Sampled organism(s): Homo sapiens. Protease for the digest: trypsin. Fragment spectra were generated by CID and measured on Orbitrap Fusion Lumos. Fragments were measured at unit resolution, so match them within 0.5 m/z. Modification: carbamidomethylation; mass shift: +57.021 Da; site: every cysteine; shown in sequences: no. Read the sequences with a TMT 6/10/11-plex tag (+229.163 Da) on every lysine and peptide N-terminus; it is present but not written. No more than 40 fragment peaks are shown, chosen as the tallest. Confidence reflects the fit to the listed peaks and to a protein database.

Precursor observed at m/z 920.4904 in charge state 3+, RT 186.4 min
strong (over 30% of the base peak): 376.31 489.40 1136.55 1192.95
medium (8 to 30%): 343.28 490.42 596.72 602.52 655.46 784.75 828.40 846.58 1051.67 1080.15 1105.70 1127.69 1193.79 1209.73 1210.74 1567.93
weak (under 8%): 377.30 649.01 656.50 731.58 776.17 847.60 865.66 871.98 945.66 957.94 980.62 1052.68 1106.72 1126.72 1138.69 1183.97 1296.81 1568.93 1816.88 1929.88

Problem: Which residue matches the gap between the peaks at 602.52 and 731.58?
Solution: The residue matching the gap of 129.06 is glutamate (E), residue mass 129.04.

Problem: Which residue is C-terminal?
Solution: Lysine (K)

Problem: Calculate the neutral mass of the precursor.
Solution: A neutral mass of 2758.449 Da follows from (m/z − 1.00728) × 3.

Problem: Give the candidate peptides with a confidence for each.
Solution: {"IPSQPLDASASGDVSCVDEILK": 0.99}

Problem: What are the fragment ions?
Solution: 1192.95 [b21++], 1136.55 [b20++], 376.31 [y1], 489.40 [y2], 655.46 [b4], 343.28 [b1], 846.58 [y5], 784.75 [b14++], 828.40 [b15++], 1209.73 [b10], 602.52 [y3], 596.72 [y8++ or b10-H2O++], 1567.93 [b14], 1051.67 [b8], 1210.74 [b10 isotope], 1105.70 [y7], 490.42 [y2 isotope], 1568.93 [b14 isotope], 1106.72 [y7 isotope], 656.50 [b4 isotope], 1052.68 [b8 isotope], 377.30 [y1 isotope], 1296.81 [b11], 945.66 [y6], 649.01 [b11++], 865.66 [b6], 1138.69 [b9], 980.62 [b7], 731.58 [y4]